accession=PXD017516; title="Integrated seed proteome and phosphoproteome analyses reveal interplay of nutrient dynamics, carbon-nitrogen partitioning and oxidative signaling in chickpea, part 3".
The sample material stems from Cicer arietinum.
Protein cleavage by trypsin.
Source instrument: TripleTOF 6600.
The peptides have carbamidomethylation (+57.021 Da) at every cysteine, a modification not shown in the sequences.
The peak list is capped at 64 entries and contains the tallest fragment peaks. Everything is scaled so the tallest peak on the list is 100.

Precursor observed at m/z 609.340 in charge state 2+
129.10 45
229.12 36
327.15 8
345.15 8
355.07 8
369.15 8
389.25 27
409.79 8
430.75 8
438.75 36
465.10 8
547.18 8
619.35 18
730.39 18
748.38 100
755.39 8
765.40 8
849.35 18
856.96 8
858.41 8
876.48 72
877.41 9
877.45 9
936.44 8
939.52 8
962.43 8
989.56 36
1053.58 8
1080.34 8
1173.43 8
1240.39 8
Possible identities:
1. VELKEETTLR: 99%
Elemental formula: C52H92N14O19
Calculated mass: 1216.6663 Da
Backbone bonds with an ion: 5 of 9
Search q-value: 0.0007
Neutral mass: 1216.665 Da
Peak assignments:
- 229.12: b2
- 389.25: y3
- 438.75: y7^2+
- 619.35: y5
- 730.39: y6-H2O
- 748.38: y6
- 876.48: y7
- 989.56: y8